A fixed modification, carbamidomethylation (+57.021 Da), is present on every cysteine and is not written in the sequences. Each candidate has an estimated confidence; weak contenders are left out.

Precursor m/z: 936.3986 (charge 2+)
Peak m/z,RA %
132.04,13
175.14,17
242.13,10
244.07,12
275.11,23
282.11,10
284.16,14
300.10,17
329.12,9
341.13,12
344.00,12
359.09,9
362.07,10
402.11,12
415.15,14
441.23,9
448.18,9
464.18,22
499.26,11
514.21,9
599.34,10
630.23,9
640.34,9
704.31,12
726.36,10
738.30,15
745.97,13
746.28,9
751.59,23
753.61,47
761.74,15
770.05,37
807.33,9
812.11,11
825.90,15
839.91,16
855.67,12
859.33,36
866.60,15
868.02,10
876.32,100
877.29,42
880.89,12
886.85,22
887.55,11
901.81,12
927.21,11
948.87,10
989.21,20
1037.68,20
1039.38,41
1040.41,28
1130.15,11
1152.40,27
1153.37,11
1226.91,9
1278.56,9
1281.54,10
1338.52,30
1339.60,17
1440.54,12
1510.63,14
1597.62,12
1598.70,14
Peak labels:
175.14	y1
464.18	y4
876.32	y7
1039.38	y8
1152.40	y9
1281.54	y10
1338.52	y11
1510.63	y13
1597.62	y14
275.11	b2
362.07	b3
359.09	y3-H2O
859.33	y7-NH3
344.00	b3-H2O
415.15	b4-H2O
927.21	p-H2O++
877.29	y7 iso1
1040.41	y8 iso1
1153.37	y9 iso1
1339.60	y11 iso1
1598.70	y14 iso1
Assignment: NCSATGELYPWESSDR
P(correct): 0.99
Formula: C78H114N22O30S; Error: +1.8 ppm; Share of listed intensity explained: 46%; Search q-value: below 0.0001; Protein's organism: Trichodesmium erythraeum; Measured neutral mass: 1870.783 Da; Residues the ladder does not order: N1-C2, A4-T5, P10-E12, S13-D15

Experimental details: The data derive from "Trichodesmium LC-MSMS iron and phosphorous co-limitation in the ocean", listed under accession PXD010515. Taxonomy: Trichodesmium erythraeum IMS101. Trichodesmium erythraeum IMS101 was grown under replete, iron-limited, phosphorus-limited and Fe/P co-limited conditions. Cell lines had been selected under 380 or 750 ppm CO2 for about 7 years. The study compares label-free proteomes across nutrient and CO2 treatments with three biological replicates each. Sample details: strain: IMS101. Proteolysis was carried out with trypsin. Tandem mass spectra were obtained on Orbitrap Fusion. The fragment scans are low resolution (about ±0.5 m/z).